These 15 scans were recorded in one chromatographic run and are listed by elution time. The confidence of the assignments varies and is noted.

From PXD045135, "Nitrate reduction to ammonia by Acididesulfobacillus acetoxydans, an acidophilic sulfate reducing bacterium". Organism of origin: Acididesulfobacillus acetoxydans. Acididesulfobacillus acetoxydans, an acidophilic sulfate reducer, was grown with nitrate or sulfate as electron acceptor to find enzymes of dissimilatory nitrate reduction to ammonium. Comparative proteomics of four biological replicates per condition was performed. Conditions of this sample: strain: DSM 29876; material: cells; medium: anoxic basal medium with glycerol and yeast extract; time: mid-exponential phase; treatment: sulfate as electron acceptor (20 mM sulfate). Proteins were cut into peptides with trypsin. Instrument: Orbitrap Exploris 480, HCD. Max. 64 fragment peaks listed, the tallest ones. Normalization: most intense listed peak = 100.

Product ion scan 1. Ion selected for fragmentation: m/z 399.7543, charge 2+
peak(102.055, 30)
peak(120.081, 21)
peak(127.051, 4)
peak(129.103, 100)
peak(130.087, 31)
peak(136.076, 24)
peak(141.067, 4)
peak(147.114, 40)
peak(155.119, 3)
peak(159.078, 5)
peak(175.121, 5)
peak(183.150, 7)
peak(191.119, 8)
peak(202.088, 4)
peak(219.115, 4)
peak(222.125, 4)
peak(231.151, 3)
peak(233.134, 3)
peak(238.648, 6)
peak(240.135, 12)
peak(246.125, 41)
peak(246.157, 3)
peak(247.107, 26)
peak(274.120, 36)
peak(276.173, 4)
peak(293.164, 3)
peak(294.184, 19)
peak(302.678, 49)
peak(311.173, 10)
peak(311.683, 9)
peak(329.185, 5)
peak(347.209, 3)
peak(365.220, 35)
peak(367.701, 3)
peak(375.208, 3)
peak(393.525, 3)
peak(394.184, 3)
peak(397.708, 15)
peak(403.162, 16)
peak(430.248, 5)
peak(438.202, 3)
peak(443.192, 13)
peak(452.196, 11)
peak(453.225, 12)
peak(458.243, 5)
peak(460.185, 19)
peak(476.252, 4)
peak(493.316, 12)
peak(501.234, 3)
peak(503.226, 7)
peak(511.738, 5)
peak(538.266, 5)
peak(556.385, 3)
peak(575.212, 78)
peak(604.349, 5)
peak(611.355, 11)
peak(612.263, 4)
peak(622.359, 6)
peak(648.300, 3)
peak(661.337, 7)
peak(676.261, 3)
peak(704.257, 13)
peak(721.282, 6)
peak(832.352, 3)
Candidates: unknown

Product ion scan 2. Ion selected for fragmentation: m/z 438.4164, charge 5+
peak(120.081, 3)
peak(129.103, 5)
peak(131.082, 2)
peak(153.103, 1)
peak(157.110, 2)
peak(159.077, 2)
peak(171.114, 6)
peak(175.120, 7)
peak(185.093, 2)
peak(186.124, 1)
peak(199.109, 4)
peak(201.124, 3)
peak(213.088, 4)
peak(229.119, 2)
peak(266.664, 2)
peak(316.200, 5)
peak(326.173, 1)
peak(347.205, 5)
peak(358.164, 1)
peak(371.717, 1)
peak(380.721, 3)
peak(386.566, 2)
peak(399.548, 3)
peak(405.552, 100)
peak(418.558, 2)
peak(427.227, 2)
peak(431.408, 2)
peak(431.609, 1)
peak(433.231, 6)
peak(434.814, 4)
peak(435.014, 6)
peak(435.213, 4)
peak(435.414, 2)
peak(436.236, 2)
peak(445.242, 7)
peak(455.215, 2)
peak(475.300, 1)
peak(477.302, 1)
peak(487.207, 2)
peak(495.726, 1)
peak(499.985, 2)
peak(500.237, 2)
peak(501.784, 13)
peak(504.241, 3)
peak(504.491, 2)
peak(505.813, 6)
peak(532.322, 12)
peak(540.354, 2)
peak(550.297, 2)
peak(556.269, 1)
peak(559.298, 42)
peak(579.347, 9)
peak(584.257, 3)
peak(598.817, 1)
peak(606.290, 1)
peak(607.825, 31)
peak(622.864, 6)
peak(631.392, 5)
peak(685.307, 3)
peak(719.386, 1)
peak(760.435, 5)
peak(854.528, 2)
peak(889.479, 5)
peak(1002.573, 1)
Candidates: unassigned
Part of the spectrum fits: TPDLEEVGKTAR/3 at m/z 439.24, with 175.120 (y_1) | 199.109 (b_2) | 347.205 (y_3) | 475.300 (y_4) | 532.322 (y_5) | 631.392 (y_6) | 685.307 (b_6) | 760.435 (y_7) | 889.479 (y_8)

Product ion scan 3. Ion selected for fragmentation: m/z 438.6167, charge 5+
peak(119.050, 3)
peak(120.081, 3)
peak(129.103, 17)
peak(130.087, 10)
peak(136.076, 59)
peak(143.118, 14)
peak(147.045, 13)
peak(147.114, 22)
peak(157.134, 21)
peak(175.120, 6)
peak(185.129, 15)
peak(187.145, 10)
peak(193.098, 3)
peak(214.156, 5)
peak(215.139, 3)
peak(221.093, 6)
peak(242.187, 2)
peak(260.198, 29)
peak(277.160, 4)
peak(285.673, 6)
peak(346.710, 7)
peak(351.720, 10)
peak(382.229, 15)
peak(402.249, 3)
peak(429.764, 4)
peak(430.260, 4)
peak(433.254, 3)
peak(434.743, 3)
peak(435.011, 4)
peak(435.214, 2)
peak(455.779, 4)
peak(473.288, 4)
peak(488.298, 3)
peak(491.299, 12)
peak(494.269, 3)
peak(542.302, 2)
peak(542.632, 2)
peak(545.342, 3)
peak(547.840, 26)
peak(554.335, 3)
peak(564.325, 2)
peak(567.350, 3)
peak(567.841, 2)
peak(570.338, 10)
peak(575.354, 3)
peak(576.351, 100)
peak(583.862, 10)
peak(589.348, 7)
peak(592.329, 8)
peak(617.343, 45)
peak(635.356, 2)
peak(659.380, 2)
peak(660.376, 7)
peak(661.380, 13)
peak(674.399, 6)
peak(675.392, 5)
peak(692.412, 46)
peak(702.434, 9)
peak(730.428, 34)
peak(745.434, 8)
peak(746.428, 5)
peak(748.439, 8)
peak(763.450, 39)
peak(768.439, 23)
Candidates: unassigned

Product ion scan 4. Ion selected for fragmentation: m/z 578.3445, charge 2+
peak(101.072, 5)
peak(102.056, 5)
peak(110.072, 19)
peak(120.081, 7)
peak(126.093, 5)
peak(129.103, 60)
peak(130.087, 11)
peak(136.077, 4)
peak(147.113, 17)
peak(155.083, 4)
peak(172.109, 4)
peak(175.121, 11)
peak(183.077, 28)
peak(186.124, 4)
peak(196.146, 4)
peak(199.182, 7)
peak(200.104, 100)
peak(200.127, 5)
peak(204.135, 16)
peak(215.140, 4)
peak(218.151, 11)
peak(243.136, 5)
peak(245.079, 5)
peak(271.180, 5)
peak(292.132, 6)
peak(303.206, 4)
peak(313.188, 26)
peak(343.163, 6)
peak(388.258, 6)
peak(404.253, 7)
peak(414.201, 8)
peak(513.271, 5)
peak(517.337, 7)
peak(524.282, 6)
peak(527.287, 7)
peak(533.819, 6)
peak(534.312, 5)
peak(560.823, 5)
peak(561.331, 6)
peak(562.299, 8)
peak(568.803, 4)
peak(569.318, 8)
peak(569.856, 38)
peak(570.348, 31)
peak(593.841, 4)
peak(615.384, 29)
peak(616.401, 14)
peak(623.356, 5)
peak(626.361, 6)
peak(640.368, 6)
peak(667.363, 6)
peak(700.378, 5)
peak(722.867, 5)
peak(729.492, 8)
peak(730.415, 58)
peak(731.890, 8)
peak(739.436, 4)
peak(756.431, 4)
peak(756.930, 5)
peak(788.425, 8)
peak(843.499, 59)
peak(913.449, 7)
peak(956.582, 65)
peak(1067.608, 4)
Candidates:
  AQLLDGK[Acetyl]AVAK 0.99
Fragment matches: 101.072 (imm Q) | 126.093 (imm K(ac)-NH3) | 129.103 (y_1-H2O) | 130.087 (y_1-NH3) | 147.113 (y_1) | 172.109 (a_2) | 183.077 (b_2-NH3) | 200.104 (b_2) | 218.151 (y_2) | 313.188 (b_3) | 343.163 (DGK[Acetyl] internal) | 388.258 (y_4) | 414.201 (DGK[Acetyl]A internal) | 533.819 (y_10-H2O 2+) | 534.312 (y_10-NH3 2+) | 615.384 (y_6) | 730.415 (y_7) | 843.499 (y_8) | 956.582 (y_9) | 1067.608 (y_10-NH3)
Apparently also in the isolation window: QGNKLVLTVGK/2 at m/z 578.86, with 204.135 (y_2) | 303.206 (y_3) | 404.253 (y_4) | 517.337 (y_5) | 729.492 (y_7)

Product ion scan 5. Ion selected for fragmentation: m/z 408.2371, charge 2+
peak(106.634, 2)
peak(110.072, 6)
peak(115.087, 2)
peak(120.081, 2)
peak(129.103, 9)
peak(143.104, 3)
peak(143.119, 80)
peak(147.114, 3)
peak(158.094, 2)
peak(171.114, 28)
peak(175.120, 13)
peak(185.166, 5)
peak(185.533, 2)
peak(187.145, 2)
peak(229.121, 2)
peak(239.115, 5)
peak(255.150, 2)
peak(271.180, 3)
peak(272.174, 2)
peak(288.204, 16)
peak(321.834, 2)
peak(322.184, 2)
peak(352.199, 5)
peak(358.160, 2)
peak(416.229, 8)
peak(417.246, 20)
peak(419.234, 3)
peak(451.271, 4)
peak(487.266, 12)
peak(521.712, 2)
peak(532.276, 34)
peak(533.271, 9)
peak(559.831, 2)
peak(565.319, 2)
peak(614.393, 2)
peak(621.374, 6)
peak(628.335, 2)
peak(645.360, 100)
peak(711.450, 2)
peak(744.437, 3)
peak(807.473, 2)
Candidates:
  AVLDELR 0.90
Fragment matches: 143.119 (a_2) | 158.094 (y_1-NH3) | 171.114 (b_2) | 175.120 (y_1) | 229.121 (LD internal) | 271.180 (y_2-NH3) | 288.204 (y_2) | 358.160 (LDE internal) | 417.246 (y_3) | 532.276 (y_4) | 628.335 (y_5-NH3) | 645.360 (y_5)

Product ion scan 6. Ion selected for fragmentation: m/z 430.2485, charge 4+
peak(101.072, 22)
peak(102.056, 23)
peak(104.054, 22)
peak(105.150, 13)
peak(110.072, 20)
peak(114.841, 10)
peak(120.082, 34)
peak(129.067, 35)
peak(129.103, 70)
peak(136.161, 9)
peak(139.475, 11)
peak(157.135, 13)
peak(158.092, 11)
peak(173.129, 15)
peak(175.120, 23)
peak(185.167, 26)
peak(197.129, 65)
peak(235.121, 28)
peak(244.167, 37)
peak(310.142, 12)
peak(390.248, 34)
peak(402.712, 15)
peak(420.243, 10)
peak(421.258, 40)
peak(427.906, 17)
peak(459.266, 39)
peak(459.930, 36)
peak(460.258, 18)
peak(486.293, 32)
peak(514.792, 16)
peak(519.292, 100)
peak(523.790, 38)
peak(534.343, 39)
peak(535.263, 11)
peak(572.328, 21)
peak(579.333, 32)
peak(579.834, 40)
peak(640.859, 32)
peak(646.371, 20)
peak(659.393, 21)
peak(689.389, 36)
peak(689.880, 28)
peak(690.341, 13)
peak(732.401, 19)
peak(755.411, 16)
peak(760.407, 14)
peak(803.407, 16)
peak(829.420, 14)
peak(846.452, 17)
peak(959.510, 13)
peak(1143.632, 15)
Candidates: unassigned

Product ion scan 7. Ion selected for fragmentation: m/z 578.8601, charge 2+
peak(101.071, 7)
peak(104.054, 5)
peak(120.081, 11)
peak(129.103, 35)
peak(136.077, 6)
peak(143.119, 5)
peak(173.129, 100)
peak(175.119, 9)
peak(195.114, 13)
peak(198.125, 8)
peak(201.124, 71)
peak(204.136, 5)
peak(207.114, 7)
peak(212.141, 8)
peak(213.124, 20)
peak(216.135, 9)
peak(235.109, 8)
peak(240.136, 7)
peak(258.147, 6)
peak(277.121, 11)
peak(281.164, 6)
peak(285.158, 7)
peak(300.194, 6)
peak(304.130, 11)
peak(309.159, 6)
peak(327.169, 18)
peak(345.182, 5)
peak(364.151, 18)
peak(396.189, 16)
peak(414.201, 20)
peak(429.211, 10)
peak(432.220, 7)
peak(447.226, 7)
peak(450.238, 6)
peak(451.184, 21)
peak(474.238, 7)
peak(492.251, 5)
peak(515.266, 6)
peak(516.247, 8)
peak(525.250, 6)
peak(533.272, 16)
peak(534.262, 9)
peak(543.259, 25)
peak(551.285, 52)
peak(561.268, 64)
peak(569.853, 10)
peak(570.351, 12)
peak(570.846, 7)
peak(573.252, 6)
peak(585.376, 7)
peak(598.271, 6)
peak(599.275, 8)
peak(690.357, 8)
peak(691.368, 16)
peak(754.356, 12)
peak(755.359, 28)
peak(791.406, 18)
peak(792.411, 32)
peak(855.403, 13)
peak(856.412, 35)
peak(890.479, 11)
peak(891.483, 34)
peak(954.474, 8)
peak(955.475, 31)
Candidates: no reliable match

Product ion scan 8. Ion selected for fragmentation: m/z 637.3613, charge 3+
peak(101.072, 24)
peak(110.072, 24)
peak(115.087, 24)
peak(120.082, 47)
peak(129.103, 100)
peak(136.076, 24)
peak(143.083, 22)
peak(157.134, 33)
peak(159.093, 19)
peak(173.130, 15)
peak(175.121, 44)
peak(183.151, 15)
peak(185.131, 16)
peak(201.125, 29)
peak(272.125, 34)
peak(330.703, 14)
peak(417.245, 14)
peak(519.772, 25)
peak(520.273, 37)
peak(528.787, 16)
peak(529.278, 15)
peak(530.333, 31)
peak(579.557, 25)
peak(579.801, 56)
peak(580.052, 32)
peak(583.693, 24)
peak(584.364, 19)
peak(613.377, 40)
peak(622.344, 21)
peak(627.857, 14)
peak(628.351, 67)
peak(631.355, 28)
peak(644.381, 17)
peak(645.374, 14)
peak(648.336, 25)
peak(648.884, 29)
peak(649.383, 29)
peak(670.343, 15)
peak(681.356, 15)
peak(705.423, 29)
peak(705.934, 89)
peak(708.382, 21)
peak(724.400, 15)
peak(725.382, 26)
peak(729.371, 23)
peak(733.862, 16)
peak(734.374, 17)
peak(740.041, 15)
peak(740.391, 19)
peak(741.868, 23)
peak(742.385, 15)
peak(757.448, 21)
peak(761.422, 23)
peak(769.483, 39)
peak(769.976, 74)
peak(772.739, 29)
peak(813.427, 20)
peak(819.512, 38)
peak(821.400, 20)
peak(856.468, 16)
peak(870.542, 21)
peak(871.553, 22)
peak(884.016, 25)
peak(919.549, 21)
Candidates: none found

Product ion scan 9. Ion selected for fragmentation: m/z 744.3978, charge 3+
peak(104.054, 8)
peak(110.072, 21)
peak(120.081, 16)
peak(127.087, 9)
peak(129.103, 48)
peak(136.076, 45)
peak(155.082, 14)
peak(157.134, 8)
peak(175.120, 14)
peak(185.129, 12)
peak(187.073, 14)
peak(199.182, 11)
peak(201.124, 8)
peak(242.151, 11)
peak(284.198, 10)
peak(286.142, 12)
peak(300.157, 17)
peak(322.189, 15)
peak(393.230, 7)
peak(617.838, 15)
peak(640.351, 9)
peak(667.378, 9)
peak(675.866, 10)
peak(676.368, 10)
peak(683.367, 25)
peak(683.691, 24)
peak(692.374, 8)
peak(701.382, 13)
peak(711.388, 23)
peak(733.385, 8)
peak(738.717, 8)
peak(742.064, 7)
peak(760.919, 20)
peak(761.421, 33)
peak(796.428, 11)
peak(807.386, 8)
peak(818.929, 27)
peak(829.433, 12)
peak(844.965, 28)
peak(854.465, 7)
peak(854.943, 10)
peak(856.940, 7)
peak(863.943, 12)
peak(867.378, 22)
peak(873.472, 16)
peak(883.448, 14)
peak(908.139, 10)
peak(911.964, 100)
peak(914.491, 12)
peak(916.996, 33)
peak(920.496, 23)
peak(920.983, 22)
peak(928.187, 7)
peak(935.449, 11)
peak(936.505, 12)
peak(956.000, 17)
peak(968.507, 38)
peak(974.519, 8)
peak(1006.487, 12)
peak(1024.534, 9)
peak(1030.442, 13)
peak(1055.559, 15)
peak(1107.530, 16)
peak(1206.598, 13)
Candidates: unidentified

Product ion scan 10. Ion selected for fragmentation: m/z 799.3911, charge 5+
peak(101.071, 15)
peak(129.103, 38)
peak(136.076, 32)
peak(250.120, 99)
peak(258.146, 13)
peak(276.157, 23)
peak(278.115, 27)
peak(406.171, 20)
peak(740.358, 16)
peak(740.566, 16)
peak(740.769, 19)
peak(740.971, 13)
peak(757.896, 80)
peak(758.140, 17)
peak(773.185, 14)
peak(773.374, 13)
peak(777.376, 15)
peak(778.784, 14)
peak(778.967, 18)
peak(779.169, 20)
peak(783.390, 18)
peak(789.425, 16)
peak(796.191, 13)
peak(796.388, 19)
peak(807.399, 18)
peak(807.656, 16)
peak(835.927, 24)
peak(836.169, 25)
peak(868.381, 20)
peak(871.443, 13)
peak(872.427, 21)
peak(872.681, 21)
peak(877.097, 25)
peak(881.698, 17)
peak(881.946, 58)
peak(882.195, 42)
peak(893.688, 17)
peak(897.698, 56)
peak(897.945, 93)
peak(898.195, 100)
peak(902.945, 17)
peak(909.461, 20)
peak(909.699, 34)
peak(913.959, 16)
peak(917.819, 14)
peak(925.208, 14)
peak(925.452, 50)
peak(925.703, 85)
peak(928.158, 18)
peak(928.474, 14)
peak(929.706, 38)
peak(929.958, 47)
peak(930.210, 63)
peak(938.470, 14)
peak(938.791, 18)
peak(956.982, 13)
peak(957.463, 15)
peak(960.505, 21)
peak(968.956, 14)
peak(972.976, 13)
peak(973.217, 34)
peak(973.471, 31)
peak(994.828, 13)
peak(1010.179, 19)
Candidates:
  NYQTM[Oxidation]LDLNAGKGPVYM[Oxidation]RTEEAIANLAKQYEGDEK 0.60
Fragment matches: 101.071 (imm Q) | 129.103 (y_1-H2O) | 136.076 (imm Y) | 250.120 (a_2) | 258.146 (y_2-H2O) | 276.157 (y_2) | 278.115 (b_2) | 406.171 (b_3) | 868.381 (y_7) | 938.470 (y_25 3+)

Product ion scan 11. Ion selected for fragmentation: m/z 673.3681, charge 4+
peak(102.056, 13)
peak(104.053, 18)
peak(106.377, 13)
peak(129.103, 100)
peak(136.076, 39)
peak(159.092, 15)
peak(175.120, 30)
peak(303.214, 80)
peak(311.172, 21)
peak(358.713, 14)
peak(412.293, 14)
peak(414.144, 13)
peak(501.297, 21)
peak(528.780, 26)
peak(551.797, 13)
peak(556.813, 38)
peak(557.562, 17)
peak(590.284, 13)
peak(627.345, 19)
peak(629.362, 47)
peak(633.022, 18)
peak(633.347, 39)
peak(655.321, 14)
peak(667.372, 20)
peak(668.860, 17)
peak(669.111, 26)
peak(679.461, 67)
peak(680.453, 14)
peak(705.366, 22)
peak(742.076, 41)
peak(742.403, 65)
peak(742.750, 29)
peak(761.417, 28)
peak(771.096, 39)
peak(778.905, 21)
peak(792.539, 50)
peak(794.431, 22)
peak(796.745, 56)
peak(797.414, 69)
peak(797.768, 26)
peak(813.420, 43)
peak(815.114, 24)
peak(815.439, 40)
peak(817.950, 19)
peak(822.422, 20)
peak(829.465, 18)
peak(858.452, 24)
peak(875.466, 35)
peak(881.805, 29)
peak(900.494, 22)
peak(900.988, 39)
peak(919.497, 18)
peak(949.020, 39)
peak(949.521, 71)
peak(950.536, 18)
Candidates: not identified

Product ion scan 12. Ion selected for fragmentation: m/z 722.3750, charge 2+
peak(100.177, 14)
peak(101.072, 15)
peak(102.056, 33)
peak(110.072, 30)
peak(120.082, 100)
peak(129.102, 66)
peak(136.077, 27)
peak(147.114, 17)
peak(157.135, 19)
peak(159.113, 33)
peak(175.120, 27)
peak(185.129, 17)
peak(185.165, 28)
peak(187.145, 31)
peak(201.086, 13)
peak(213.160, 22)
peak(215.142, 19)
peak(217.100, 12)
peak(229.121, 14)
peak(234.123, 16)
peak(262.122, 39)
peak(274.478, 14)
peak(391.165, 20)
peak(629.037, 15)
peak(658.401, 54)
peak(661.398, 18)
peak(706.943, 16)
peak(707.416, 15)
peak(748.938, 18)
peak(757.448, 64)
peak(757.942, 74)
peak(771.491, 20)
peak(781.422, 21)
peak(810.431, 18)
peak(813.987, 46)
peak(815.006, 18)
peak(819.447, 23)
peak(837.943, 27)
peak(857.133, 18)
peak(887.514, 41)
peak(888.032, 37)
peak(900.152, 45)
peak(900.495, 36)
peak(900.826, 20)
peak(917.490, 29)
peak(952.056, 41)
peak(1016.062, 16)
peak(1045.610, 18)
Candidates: unknown

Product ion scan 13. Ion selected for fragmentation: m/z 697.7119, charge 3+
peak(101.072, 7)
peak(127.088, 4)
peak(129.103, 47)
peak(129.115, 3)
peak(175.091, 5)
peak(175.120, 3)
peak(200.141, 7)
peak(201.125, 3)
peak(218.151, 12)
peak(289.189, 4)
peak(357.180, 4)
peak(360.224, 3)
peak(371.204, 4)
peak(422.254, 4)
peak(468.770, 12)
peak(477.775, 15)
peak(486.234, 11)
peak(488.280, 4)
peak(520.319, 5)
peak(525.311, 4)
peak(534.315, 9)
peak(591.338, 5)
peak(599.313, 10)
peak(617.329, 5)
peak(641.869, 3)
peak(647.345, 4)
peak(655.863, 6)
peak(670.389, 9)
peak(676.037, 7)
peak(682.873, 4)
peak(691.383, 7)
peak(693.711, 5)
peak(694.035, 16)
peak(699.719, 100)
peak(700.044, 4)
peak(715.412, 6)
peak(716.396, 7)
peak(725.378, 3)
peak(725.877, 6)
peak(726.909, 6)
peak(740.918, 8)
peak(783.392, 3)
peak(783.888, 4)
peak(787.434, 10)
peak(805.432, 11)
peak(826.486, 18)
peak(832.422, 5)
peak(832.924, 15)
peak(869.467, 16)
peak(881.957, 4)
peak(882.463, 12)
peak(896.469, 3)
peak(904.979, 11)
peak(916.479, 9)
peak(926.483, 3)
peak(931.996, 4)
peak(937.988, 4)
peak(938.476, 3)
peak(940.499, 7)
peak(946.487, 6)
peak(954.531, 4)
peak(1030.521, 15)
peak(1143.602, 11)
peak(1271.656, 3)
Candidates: unidentified

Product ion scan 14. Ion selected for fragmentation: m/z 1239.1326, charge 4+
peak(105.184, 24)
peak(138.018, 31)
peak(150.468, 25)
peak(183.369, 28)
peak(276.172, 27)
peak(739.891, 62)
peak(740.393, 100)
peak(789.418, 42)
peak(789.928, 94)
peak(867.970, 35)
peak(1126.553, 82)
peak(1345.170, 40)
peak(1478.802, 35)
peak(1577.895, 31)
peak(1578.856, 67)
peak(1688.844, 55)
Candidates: no reliable match

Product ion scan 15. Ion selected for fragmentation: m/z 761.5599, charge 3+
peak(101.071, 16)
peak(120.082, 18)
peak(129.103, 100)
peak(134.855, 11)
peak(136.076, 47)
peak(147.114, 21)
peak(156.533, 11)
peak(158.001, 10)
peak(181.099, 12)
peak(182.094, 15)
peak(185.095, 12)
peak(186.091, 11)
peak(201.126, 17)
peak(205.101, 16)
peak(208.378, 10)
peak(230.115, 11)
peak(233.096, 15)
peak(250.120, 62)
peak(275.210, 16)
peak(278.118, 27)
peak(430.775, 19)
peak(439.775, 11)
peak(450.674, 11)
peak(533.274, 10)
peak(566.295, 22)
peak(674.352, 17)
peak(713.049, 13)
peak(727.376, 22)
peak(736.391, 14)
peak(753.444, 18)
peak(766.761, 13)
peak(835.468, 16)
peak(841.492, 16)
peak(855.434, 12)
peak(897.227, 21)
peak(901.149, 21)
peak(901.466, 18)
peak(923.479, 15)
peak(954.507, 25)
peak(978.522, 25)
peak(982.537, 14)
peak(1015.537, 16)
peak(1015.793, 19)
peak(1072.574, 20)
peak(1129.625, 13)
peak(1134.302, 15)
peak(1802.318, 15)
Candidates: no peptide assigned